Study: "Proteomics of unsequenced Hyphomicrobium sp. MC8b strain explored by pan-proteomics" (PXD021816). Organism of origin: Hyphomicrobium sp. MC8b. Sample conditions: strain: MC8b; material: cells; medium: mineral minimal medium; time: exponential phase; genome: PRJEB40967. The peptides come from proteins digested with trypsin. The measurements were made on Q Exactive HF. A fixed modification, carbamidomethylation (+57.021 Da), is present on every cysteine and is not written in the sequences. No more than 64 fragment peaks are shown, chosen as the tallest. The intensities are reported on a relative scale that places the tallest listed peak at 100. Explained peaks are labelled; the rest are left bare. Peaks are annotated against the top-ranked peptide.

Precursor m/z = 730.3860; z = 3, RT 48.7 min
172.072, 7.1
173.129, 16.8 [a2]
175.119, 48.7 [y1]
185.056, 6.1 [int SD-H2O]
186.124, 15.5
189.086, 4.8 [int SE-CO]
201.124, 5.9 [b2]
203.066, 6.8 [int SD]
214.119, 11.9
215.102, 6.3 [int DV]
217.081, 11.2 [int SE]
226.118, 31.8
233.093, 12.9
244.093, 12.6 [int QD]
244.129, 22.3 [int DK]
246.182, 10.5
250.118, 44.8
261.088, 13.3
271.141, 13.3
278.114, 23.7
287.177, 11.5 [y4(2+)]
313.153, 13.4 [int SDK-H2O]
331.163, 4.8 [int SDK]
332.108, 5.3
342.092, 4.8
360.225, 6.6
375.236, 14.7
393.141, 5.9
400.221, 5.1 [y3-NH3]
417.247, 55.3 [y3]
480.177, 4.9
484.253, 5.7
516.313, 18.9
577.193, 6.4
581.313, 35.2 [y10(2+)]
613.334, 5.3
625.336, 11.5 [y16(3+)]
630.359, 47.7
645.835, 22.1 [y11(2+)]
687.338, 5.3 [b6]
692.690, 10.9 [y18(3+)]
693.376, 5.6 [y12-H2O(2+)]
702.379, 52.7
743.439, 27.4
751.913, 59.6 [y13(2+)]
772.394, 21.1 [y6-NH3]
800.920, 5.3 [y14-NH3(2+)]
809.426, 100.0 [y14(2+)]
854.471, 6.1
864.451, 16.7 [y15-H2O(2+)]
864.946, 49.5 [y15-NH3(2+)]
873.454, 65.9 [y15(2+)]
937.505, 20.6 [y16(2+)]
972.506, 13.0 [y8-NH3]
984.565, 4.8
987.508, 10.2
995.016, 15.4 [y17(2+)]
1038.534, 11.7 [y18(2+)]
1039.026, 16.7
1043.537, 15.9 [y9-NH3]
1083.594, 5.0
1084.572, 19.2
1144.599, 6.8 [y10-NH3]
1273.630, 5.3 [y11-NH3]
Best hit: ISDKQDVLETASISERLER
Confidence: very strong, 99%
PTMs: none
Calculated mass: 2188.1335 Da
Intensity explained: 62%
Cleavages seen: 11 of 18